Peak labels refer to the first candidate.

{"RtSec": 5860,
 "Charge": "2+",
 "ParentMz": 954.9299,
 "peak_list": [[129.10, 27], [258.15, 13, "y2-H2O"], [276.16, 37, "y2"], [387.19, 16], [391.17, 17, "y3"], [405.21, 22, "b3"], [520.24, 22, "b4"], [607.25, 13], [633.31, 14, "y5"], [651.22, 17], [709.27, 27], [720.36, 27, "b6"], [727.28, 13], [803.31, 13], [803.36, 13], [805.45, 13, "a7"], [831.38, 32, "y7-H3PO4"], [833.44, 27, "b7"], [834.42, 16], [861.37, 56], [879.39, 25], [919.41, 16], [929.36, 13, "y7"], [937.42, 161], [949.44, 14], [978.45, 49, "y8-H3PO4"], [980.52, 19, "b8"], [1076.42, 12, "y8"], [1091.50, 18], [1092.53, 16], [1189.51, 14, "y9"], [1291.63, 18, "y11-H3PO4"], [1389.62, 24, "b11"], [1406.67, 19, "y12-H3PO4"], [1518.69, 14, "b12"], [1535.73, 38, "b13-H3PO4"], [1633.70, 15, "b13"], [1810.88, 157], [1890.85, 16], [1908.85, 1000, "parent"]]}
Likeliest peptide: FKEDSLLFS[+79.9663]ELEDEK
Estimated probability: 0.99
Cleavages seen: 9 of 14; Precursor neutral mass: 1907.845 Da; Residues the ladder does not order: F1-E3, S5-L6, S9-E10, E14-K15

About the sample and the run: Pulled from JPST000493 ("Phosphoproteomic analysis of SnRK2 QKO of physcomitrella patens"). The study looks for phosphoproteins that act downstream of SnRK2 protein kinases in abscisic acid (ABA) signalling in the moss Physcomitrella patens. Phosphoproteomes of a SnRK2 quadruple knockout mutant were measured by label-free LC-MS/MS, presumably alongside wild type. Digestion enzyme: trypsin. Acquired on TripleTOF 5600.